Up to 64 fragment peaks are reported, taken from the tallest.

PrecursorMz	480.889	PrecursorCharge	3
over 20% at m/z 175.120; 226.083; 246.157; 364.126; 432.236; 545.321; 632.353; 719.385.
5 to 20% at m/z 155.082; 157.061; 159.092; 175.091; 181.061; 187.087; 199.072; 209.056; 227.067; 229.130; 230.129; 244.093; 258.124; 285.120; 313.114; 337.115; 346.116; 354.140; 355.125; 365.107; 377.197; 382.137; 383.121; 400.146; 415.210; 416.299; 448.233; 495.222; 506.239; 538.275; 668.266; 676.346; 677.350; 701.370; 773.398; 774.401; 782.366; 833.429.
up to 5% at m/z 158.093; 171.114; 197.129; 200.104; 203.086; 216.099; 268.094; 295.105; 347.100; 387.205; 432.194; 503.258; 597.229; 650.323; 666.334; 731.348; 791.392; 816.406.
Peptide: DDHTQAPGLEAMR [0.98]
Modifications: none | Formula: C58H93N19O22S | Monoisotopic mass: 1439.6463 Da | Residues whose order the peaks leave open: D1-Q5, G8-L9, A11-M12
Interpreted peaks:
158.09 → y1-NH3
175.12 → y1
226.08 → b4-H2O^2
377.20 → y3
387.21 → y7^2
506.24 → y4
597.23 → b5
668.27 → b6
676.35 → y6
773.40 → y7
Likely interfering peptide: ENSSLWAR, 2+, precursor 481.74. Ions: b2 244.09, y2 246.16, y3 432.24, y4 545.32, y5 632.35, y6 719.39, y7 833.43

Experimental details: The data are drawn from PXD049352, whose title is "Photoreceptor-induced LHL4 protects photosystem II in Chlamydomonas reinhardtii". Derived from Chlamydomonas reinhardtii. The digest was prepared with trypsin. The instrument was Orbitrap Exploris 480.